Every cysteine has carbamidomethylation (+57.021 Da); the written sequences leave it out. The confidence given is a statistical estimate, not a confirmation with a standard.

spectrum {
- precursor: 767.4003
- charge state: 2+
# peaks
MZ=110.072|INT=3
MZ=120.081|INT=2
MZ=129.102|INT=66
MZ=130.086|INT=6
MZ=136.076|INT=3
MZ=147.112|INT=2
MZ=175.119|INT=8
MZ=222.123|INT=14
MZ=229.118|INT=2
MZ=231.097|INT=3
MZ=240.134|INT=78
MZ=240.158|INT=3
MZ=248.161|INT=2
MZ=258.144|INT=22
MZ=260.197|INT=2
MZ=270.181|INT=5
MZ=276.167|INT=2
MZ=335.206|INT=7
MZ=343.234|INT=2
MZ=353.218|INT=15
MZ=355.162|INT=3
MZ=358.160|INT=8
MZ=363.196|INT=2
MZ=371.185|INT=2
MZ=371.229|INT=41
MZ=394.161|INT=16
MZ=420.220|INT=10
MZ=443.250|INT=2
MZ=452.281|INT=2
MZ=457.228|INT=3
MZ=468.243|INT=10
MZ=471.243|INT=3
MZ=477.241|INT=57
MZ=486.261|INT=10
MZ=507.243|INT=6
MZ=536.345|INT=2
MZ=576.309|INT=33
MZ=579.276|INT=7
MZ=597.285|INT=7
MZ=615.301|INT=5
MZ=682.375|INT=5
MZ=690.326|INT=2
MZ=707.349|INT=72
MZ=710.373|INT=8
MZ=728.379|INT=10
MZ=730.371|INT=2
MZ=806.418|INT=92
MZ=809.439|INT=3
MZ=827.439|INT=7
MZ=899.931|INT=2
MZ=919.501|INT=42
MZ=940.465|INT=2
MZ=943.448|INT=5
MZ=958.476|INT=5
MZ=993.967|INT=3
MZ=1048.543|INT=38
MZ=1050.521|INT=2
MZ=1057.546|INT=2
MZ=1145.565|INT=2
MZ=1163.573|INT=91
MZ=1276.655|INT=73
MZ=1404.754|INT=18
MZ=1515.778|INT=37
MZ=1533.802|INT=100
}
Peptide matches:
- EKIDEIVMVGGSTR, probability 99%
Monoisotopic mass: 1532.7868 Da | Precursor error: -0.5 ppm | Share of listed intensity explained: 80% | Protein's organism: Nematostella vectensis | Observed mass: 1532.786 Da | Residues the ladder does not order: none
Matched peaks: 175.119 (y1), 229.118 (int. ID), 240.134 (b2-H2O), 258.144 (b2), 276.167 (y2), 343.234 (a3), 353.218 (b3-H2O), 358.160 (int. IDE), 363.196 (y3), 371.229 (b3), 420.220 (y4), 457.228 (int. DEIV), 468.243 (b4-H2O), 471.243 (int. IDEI), 477.241 (y5), 486.261 (b4), 576.309 (y6), 597.285 (b5-H2O), 615.301 (b5), 690.326 (y7-NH3), 707.349 (y7), 710.373 (b6-H2O), 728.379 (b6), 806.418 (y8), 809.439 (b7-H2O), 827.439 (b7), 919.501 (y9), 1048.543 (y10), 1057.546 (b9), 1145.565 (y11-H2O), 1163.573 (y11), 1276.655 (y12), 1404.754 (y13), 1533.802 (parent)

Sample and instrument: Sample species: Nematostella vectensis. Enzyme: trypsin. Measured on Q Exactive. Where isotope peaks gave a fragment's charge, it was converted to its singly charged m/z.